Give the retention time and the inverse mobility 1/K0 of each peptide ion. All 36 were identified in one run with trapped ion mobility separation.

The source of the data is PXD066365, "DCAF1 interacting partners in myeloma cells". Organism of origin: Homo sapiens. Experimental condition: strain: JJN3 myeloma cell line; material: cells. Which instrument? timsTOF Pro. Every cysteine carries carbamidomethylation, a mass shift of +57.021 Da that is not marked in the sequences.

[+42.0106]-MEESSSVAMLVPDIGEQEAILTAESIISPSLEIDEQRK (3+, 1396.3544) RT 118.9 min; 1/K0 = 1.459
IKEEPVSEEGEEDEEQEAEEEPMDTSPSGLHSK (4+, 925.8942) RT 62.5 min; 1/K0 = 1.000
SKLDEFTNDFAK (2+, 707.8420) RT 65.3 min; 1/K0 = 0.967
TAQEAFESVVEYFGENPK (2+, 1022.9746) RT 103.6 min; 1/K0 = 1.165
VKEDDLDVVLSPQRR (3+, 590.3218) RT 58.2 min; 1/K0 = 0.865
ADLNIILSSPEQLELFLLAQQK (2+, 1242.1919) RT 115.8 min; 1/K0 = 1.338
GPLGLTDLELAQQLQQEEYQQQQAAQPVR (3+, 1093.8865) RT 101.8 min; 1/K0 = 1.073
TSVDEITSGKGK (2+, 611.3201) RT 32.9 min; 1/K0 = 0.895
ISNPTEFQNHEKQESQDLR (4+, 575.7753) RT 46.1 min; 1/K0 = 0.834
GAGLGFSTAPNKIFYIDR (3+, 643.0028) RT 89.4 min; 1/K0 = 0.840
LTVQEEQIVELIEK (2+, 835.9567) RT 99.8 min; 1/K0 = 1.059
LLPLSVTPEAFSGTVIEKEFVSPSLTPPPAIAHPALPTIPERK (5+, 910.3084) RT 107.9 min; 1/K0 = 1.070
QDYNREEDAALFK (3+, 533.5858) RT 53.6 min; 1/K0 = 0.789
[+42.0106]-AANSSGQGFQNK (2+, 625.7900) RT 36.8 min; 1/K0 = 0.918
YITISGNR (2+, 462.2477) RT 40.2 min; 1/K0 = 0.784
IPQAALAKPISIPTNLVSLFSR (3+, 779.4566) RT 107.5 min; 1/K0 = 0.954
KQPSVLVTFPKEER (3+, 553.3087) RT 52.7 min; 1/K0 = 0.872
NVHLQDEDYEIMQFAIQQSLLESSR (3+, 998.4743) RT 107.6 min; 1/K0 = 1.027
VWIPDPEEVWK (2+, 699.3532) RT 98.2 min; 1/K0 = 0.952
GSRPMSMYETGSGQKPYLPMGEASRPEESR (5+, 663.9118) RT 62.1 min; 1/K0 = 0.926
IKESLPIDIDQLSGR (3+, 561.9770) RT 84.2 min; 1/K0 = 0.788
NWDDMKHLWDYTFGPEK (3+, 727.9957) RT 99.1 min; 1/K0 = 0.881
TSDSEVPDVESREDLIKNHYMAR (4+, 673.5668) RT 65.9 min; 1/K0 = 0.917
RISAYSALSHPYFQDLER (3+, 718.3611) RT 78.0 min; 1/K0 = 0.995
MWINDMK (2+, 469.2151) RT 62.7 min; 1/K0 = 0.799
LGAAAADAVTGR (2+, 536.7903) RT 44.0 min; 1/K0 = 0.831
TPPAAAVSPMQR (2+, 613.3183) RT 44.1 min; 1/K0 = 0.874
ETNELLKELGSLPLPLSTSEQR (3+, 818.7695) RT 106.3 min; 1/K0 = 0.931
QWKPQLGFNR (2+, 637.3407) RT 59.0 min; 1/K0 = 0.917
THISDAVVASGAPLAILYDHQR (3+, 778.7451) RT 89.3 min; 1/K0 = 1.072
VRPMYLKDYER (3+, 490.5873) RT 44.4 min; 1/K0 = 0.790
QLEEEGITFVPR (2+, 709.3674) RT 76.7 min; 1/K0 = 0.957
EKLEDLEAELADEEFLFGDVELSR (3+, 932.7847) RT 112.1 min; 1/K0 = 0.988
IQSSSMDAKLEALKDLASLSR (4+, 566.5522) RT 91.3 min; 1/K0 = 0.865
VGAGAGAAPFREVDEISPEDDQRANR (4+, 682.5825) RT 64.9 min; 1/K0 = 0.869
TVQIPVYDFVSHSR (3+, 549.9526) RT 84.2 min; 1/K0 = 0.810